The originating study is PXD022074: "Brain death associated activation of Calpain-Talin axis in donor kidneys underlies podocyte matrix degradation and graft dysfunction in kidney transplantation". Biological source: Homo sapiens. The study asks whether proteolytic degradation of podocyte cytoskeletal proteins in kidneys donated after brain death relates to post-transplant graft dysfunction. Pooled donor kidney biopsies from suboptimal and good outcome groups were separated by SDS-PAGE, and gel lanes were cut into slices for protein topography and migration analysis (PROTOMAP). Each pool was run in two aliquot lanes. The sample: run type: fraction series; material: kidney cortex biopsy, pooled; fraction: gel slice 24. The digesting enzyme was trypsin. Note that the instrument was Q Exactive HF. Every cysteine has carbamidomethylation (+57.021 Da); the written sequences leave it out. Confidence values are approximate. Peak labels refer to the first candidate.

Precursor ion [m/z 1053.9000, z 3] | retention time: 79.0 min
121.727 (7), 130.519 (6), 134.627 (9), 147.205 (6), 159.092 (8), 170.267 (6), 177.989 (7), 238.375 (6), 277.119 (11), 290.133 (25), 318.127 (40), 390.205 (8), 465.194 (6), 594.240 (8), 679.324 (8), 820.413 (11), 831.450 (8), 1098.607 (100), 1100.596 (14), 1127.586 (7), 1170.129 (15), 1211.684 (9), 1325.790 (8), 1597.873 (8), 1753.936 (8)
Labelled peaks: 1098.607 y10, 318.127 b2, 290.133 a2, 277.119 internal FE, 820.413 b6, 1211.684 y11, 831.450 y7, 390.205 internal FEI, 159.092 immonium W, 594.240 b4, 1597.873 y14, 465.194 b3
Call: MWFEILPGLSVMGVCLLIPGLATAYIHR at M+2 (confidence 90%)
Formula: C148H233N35O35S3 | Calculated mass: 3156.6690 Da | Backbone bonds with an ion: 8 of 27 | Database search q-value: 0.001 | Organism: Homo sapiens | Measured neutral mass: 3158.678 Da (M+2 peak) | Order taken from the database: M1-W2, P7-V14, C15-L17, P19-L21, A22-R28